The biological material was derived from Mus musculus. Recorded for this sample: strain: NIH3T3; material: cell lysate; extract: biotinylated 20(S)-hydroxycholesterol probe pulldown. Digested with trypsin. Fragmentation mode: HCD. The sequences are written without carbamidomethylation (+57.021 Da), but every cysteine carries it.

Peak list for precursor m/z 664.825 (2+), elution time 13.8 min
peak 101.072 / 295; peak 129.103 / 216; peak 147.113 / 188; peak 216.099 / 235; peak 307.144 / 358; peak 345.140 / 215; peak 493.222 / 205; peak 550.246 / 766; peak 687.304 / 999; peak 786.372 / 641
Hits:
1) VSQEVVHGWCK	confident
Chemical formula: C58H89N17O17S
Calculated mass: 1327.6343 Da
Matched intensity: 100%
Backbone bonds with an ion: 6 of 10
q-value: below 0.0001
Order taken from the database: V1-V5
Marked peaks: immonium Q = 101.07 | y1-H2O = 129.10 | y1 = 147.11 | internal SQ = 216.10 | y2 = 307.14 | internal SQE = 345.14 | y3 = 493.22 | y4 = 550.25 | y5 = 687.30 | y6 = 786.37